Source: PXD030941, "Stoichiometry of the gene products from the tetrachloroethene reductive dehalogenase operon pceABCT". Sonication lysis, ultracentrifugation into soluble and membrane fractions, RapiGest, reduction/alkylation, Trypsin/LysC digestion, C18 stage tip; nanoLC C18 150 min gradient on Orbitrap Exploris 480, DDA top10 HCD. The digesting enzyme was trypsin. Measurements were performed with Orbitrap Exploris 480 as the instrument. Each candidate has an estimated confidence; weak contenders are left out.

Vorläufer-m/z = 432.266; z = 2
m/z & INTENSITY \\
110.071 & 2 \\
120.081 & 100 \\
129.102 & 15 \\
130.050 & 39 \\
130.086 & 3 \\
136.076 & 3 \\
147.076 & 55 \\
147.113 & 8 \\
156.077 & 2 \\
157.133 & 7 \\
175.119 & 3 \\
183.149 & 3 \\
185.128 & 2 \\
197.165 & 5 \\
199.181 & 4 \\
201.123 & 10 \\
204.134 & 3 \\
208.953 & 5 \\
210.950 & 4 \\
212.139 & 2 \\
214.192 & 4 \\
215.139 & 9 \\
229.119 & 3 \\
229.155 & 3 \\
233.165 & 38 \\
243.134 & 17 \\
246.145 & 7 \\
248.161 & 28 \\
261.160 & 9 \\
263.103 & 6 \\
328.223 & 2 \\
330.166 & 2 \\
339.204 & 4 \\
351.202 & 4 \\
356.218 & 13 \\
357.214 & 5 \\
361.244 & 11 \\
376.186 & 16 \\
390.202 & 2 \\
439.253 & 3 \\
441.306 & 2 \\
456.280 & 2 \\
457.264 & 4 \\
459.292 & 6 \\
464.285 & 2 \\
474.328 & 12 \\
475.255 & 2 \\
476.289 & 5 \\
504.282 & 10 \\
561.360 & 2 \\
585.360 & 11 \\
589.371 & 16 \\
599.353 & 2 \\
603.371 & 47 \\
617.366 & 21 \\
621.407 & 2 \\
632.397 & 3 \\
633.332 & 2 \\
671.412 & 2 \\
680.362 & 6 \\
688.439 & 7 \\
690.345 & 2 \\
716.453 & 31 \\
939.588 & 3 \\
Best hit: FLELITK
Probability correct: 0.99
Chemical formula: C42H70N8O11 | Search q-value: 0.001
Marked peaks:
ion	m/z
imm(F)	120.081
y5	603.371
a2	233.165
y6	716.453
y2	248.161
LE internal	243.134
y1-H2O	129.102
LEL internal	356.218
y4	474.328
y5-H2O	585.360
y3	361.244
b2	261.160
IT internal	215.139
y1	147.113
ELIT internal	457.264
y4-NH3(2+)	229.155
y1-NH3	130.086
b3	390.202
LIT internal	328.223